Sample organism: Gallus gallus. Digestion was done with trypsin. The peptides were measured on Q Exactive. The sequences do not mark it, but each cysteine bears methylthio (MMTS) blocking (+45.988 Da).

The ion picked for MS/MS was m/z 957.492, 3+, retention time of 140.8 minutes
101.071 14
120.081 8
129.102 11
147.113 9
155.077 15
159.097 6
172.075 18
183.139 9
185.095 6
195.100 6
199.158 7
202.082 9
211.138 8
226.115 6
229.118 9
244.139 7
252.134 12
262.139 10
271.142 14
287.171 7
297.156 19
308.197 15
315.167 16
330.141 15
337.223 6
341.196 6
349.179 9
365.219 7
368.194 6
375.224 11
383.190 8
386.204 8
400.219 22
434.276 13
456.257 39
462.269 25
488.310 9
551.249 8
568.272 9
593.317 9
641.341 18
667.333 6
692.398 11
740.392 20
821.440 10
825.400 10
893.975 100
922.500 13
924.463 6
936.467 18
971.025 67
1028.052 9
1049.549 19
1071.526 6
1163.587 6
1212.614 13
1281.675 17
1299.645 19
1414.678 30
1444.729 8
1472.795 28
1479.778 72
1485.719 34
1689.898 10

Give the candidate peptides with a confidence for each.
GNVEVSVMNPGPPIPTPLFVTMHPPSR - 99%

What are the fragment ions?
120.081 = imm. F; 229.118 = VE internal; 244.139 = y(2)-H2O; 252.134 = PGP internal; 271.142 = b(3); 297.156 = y(5)++; 308.197 = PPI internal; 341.196 = y(3)-H2O; 365.219 = GPPI internal; 456.257 = y(4); 462.269 = PGPPI internal; 568.272 = b(6)-H2O; 593.317 = y(5); 641.341 = y(11)++; 667.333 = b(7)-H2O; 740.392 = y(13)++; 825.400 = y(7); 893.975 = y(16)++; 922.500 = y(17)++; 924.463 = y(8); 971.025 = y(18)++; 1028.052 = y(19)++; 1071.526 = y(9); 1281.675 = y(11); 1479.778 = y(13); 1689.898 = y(15)
Likely co-fragmented peptide: LGGSLADSYLDEGFLLDK (2+, m/z 956.98): 147.113 = y(1); 262.139 = y(2); 315.167 = b(4); 375.224 = y(3); 488.310 = y(4); 692.398 = y(6); 821.440 = y(7); 936.467 = y(8); 1049.549 = y(9); 1212.614 = y(10); 1299.645 = y(11); 1414.678 = y(12); 1485.719 = y(13)